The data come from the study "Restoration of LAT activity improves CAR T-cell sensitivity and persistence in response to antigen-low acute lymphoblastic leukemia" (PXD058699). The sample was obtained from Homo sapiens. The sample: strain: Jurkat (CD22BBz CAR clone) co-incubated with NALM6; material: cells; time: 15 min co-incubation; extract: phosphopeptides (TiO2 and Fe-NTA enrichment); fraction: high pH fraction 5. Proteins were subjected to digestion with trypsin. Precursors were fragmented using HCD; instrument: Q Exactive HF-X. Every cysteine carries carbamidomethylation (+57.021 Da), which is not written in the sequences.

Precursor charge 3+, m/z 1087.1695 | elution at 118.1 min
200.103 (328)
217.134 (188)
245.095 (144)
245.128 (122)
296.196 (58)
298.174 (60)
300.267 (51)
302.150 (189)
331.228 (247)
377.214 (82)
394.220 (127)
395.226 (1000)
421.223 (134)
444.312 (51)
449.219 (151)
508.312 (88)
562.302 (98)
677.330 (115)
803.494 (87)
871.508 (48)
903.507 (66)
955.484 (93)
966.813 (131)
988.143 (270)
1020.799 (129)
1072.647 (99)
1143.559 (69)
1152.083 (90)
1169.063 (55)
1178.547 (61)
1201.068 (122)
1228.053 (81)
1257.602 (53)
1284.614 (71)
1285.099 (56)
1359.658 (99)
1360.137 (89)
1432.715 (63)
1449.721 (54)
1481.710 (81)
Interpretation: AQPFGFIDS[+79.9663]DT[+79.9663]DAEEER[+6.0201]IPATPVVIPM[+15.9949]K[+4.0251] - moderate or AQPFGFIDS[+79.9663]DTDAEEER[+6.0201]IPAT[+79.9663]PVVIPM[+15.9949]K[+4.0251] - very low
From protein: Mediator of DNA damage checkpoint protein 1 (MDC1, Q14676); Taxon: Homo sapiens
Assignments (top candidate): {"y3": 395.226, "b2": 200.103, "y3-CH4SO": 331.228, "PFG internal": 302.150, "PF-CO internal": 217.134, "PFGF internal": 449.219, "PM[+15.9949] internal": 245.095, "y26+++": 1020.799, "y21-H3PO4++": 1201.068, "PF internal": 245.128, "PFGFID internal": 677.330, "y24-H3PO4++": 1359.658, "y10": 1072.647, "PFGFI internal": 562.302, "y4": 508.312, "y7": 803.494, "y3-H2O": 377.214, "y26-H3PO4++": 1481.710, "y20-H3PO4++": 1143.559, "y16++": 903.507, "y2": 298.174, "PVV internal": 296.196, "y22-H3PO4++": 1257.602, "y4-CH4SO": 444.312, "y16-CH4SO++": 871.508}